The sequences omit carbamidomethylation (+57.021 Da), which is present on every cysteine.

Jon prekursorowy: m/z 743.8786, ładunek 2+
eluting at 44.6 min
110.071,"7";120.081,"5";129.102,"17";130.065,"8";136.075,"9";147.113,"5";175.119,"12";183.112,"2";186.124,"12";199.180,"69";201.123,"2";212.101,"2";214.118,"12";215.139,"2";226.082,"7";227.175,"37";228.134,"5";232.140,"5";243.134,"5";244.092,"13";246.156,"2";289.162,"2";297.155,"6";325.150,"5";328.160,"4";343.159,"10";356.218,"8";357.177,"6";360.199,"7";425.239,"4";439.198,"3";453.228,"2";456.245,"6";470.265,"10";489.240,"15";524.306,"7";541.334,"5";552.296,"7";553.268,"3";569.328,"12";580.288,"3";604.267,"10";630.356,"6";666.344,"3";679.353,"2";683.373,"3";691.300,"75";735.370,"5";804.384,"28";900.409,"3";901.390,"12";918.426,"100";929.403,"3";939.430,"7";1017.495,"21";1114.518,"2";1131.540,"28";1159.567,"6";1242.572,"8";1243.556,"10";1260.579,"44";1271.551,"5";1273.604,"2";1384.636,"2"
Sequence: LIENVNISDENAR - 99%
Modifications: none | Calculated monoisotopic mass: 1485.7423 Da | Error: +0.2 ppm | Share of listed intensity explained: 82% | Cleavages seen: 11 of 12
Peak identities:
175.119,y(1)
183.112,int IS-H2O
186.124,int NV-CO
199.180,a(2)
201.123,int IS
214.118,int NV
215.139,int IE-CO
226.082,int EN-H2O
227.175,b(2)
228.134,int NI
243.134,int IE
244.092,int EN
246.156,y(2)
325.150,int ENV-H2O
328.160,int NVN
343.159,int ENV
356.218,b(3)
357.177,int IEN
360.199,y(3)
456.245,int IENV
470.265,b(4)
489.240,y(4)
541.334,a(5)
552.296,b(5)-NH3
569.328,b(5)
604.267,y(5)
666.344,b(6)-NH3
683.373,b(6)
691.300,y(6)
735.370,p-NH3++
804.384,y(7)
900.409,y(8)-H2O
918.426,y(8)
1017.495,y(9)
1114.518,y(10)-NH3
1131.540,y(10)
1242.572,y(11)-H2O
1243.556,y(11)-NH3
1260.579,y(11)

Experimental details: The sample was sourced from Nasonia vitripennis. Cleaved with trypsin. Acquisition was done on Q Exactive HF.